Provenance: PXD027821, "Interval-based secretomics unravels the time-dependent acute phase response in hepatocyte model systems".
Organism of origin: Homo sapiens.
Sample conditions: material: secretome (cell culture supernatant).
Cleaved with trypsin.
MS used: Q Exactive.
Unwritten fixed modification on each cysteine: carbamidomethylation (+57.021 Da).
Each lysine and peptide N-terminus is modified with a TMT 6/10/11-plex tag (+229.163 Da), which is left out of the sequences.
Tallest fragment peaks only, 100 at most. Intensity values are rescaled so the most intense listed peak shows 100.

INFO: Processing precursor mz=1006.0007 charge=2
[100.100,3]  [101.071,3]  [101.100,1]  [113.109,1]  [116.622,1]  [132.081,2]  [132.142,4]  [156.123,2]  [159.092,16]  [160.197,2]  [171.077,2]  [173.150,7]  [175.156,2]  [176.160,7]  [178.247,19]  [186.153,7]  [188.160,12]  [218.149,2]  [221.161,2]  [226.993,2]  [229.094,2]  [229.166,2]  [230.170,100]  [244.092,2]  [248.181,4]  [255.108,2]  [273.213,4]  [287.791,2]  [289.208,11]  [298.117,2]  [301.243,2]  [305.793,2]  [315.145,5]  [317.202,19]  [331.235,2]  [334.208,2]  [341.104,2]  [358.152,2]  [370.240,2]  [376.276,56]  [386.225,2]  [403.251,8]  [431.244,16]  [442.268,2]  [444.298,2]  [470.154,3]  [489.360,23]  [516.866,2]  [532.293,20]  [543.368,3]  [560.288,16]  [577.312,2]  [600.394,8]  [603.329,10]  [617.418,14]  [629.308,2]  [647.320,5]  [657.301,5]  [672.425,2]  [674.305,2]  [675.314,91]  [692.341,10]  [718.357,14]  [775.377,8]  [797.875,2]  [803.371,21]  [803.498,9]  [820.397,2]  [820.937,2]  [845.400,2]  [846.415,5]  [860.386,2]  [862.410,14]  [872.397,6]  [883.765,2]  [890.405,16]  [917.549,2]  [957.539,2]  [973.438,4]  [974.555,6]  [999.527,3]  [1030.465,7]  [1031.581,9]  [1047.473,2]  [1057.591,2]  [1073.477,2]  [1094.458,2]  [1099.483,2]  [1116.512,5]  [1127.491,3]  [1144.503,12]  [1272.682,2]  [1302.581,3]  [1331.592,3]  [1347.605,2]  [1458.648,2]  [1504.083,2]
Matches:
  SNEDQSM(+15.99)GNWQIK: 99%
Modifications: oxidation on M7; Elemental formula: C79[13C]8H137N21[15N]2O29S; Monoisotopic mass: 2009.9882 Da; Mass error: -0.7 ppm; Order not shown by the fragments: none
Explained peaks:
immonium Q: 101.071
immonium W: 159.092
whole tag: 230.170
internal NE: 244.092
a1: 289.208
internal WQ: 315.145
b1: 317.202
internal GNW: 358.152
y1: 376.276
a2: 403.251
b2: 431.244
y2: 489.360
a3: 532.293
b3: 560.288
y3-NH3: 600.394
y3: 617.418
a4: 647.320
b4-H2O: 657.301
b4: 675.314
a5: 775.377
b5: 803.371
y4: 803.498
a6: 862.410
b6-H2O: 872.397
b6: 890.405
y5: 917.549
y6-NH3: 957.539
b7-CH4SO: 973.438
y6: 974.555
b8-CH4SO: 1030.465
b8: 1094.458
b9-CH4SO: 1144.503
y9-CH4SO: 1272.682
b11-CH4SO: 1458.648